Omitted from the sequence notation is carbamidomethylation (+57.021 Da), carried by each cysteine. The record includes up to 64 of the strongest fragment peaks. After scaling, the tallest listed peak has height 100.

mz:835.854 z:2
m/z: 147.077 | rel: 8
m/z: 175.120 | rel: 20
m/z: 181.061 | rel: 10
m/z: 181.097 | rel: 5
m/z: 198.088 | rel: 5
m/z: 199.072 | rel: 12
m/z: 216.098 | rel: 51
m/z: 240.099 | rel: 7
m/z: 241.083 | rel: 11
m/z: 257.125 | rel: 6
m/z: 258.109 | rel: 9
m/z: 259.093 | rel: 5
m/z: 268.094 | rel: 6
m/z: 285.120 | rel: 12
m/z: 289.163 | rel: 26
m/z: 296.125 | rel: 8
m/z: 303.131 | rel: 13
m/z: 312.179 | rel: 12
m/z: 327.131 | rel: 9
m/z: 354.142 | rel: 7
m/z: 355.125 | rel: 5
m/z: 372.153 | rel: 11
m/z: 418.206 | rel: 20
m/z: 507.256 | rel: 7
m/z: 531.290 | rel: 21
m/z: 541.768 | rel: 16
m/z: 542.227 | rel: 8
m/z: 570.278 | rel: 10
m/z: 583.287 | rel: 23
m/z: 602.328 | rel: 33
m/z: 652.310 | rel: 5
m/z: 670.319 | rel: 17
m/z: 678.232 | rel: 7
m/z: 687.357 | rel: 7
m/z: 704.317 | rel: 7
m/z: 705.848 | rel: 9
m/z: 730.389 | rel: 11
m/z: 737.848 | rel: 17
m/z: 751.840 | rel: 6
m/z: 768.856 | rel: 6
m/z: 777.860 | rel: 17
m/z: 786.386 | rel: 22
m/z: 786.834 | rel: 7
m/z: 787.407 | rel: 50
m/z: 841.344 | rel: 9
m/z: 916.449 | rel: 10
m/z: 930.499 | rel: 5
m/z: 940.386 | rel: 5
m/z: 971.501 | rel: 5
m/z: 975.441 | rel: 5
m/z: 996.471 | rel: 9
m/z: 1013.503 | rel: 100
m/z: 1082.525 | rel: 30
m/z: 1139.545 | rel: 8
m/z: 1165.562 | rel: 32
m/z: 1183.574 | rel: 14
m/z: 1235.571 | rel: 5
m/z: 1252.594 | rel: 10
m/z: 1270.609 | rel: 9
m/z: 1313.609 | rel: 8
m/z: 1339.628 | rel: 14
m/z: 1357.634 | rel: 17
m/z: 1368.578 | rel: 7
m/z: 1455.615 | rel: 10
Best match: SQSSTS[+79.9663]PEGQALENR
P(correct): 99%
Modifications: phosphorylation on S6; Elemental formula: C62H104N21O31P; Matched intensity: 58%; Stretches of unproven order: S1-Q2, S4-S6
Peak annotations: 175.120 is y1+; 198.088 is b2-H2O+; 199.072 is b2-NH3+; 216.098 is b2+; 257.125 is int(GQA); 285.120 is b3-H2O+; 289.163 is y2+; 303.131 is b3+; 372.153 is b4-H2O+; 418.206 is y3+; 507.256 is y9++; 531.290 is y4+; 541.768 is y10-H3PO4++; 602.328 is y5+; 730.389 is y6+; 787.407 is y7+; 916.449 is y8+; 996.471 is y9-NH3+; 1013.503 is y9+; 1082.525 is y10-H3PO4+; 1183.574 is y11-H3PO4+; 1270.609 is y12-H3PO4+; 1357.634 is y13-H3PO4+; 1368.578 is y12+; 1455.615 is y13+

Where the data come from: Species listed for the study: Saccharomyces cerevisiae and Homo sapiens. Sample conditions: extract: phosphopeptides (Fe(III)-IMAC enrichment). Instrument for these spectra: Orbitrap Fusion Lumos.